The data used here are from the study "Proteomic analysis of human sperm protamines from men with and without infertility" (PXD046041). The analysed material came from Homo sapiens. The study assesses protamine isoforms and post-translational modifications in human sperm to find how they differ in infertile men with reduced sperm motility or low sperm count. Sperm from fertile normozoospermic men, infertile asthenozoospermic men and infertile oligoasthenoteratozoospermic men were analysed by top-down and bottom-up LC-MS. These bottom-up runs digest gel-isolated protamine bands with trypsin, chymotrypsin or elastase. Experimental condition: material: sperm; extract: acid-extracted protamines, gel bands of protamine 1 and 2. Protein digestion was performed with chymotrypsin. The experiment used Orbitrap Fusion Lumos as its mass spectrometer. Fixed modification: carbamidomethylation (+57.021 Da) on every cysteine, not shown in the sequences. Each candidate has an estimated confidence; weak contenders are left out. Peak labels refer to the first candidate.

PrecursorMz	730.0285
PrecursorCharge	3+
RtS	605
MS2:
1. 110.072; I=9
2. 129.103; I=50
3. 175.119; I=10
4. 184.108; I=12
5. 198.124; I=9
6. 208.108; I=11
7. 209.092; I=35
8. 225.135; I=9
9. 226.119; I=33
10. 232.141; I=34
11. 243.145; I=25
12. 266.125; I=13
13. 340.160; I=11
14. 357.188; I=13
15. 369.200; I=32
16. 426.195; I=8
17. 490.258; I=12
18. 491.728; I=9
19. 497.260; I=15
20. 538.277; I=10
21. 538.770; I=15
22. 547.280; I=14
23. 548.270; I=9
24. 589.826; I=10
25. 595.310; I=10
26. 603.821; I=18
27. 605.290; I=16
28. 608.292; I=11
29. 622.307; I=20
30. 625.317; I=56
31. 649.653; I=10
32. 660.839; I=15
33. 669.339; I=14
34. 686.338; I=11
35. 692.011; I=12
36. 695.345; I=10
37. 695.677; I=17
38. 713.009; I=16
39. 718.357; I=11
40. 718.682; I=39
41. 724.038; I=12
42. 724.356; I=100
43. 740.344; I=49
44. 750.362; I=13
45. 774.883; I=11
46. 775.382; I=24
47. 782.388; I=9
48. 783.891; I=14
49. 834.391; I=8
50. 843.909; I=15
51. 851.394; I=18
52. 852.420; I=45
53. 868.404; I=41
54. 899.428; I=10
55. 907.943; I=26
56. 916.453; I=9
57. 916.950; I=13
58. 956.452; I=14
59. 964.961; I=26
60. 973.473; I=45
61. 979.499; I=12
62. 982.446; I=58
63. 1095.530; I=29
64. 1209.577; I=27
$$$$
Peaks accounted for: imm H (110.072), y1 (175.119), b2-H2O (225.135), b2-NH3 (226.119), y2 (232.141), b2 (243.145), int QH (266.125), b3-NH3 (340.160), b3 (357.188), y3 (369.200), y7-NH3^2 (426.195), b8^2 (490.258), y8^2 (491.728), y4 (497.260), b9-H2O^2 (538.277), b9-NH3^2 (538.770), b9^2 (547.280), y9^2 (548.270), b10-NH3^2 (595.310), b10^2 (603.821), y10^2 (605.290), y5-NH3 (608.292), b5 (622.307), y5 (625.317), b11^2 (660.839), y11^2 (669.339), y17^3 (692.011), p-NH3^3 (724.356), y6 (740.344), b6 (750.362), y13-H2O^2 (774.883), y13-NH3^2 (775.382), b13^2 (782.388), y13^2 (783.891), b7-NH3 (834.391), y14-NH3^2 (843.909), y14^2 (852.420), y7 (868.404), y15-NH3^2 (907.943), y15^2 (916.453), y15^2 13C (916.950), y16-NH3^2 (964.961), y16^2 (973.473), y8 (982.446), y9 (1095.530), y10 (1209.577)
Proposed sequence: NKNQHQTKNLNQDQQHGR, very strong
Modified residues: none
Molecular formula: C87H142N36O31
Monoisotopic mass: 2187.0642 Da
Intensity explained: 77%
Bonds covered: 17 of 17
Protein match: Semenogelin-1 (SEMG1, P04279)
Residues: 264-281
Measured neutral mass: 2187.064 Da